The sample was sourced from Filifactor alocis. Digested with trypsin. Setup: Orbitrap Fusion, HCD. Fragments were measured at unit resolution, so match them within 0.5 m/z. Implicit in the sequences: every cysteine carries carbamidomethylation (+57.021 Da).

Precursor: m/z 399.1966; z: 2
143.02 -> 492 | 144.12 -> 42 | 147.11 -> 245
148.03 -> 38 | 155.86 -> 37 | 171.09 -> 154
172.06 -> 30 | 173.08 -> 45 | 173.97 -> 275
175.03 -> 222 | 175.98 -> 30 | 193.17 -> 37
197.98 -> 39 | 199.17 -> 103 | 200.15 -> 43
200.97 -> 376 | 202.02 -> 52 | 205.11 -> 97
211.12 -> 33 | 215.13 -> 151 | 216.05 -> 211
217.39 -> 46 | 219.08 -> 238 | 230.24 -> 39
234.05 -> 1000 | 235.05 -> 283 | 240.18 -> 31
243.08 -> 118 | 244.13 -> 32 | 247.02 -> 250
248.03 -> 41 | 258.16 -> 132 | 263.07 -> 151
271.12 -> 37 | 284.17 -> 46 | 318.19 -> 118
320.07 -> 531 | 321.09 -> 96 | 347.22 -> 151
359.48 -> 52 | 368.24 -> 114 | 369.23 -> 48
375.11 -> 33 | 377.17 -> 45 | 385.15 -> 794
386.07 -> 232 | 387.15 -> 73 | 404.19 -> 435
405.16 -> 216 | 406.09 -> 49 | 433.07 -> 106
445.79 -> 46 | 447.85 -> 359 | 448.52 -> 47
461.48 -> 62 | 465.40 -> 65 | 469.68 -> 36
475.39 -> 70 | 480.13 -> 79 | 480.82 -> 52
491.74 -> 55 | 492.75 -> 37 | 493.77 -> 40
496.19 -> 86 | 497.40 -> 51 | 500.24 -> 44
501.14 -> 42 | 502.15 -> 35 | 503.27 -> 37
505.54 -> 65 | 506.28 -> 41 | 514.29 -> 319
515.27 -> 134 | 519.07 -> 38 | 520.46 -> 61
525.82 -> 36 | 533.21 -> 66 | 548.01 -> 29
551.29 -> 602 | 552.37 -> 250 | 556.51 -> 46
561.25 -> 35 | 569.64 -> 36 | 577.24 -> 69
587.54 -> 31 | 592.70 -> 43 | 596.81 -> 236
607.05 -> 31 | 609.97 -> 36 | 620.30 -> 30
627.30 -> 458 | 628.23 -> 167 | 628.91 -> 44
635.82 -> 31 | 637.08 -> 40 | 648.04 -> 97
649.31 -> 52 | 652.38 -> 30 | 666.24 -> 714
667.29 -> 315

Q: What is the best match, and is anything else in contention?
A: MDFGLSK
How sure: 0.99
Also possible: none close

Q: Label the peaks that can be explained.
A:
147.11,y1
234.05,y2
347.22,y3
404.19,y4
551.29,y5
666.24,y6
247.02,b2
216.05,y2-H2O
533.21,y5-H2O
649.31,y6-NH3
433.07,b4-H2O
219.08,a2
552.37,y5 iso1
667.29,y6 iso1

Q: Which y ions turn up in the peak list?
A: y1, y2, y3, y4, y5 and y6.

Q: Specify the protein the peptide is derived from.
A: Acyl-CoA dehydrogenase, C-terminal domain protein (HMPREF0389_00744, D6GPX1), residues 1 to 7.